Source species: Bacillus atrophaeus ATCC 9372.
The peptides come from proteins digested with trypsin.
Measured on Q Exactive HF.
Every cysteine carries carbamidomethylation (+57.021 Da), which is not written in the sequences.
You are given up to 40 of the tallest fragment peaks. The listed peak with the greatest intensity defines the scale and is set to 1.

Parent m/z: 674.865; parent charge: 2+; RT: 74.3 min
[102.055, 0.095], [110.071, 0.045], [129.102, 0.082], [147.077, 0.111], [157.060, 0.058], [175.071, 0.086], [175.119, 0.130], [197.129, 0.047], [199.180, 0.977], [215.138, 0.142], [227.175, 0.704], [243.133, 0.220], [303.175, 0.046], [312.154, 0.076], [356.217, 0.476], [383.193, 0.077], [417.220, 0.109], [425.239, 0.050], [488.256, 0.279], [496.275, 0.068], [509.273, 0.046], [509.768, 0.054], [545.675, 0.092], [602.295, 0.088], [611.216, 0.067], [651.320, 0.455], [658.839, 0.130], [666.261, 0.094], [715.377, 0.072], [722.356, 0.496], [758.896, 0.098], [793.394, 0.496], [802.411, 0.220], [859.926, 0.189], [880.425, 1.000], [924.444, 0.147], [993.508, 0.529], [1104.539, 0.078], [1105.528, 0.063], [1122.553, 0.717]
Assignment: IIELSAAYANQR
ID confidence: confident
Modifications: none | Calculated mass: 1347.7147 Da | Backbone bonds with an ion: 10 of 11 | From protein: FAD dependent acyl-CoA dehydrogenase (BATR1942_14330, A0ABN3ZFG1) | Protein's organism: Bacillus atrophaeus | Precursor neutral mass: 1347.715 Da
Labelled peaks: 102.055 [imm. E], 175.119 [y1], 199.180 [a2], 215.138 [int. IE-CO], 227.175 [b2], 243.133 [int. IE], 303.175 [y2], 356.217 [b3], 417.220 [y3], 488.256 [y4], 651.320 [y5], 722.356 [y6], 793.394 [y7], 880.425 [y8], 993.508 [y9], 1104.539 [y10-H2O], 1105.528 [y10-NH3], 1122.553 [y10]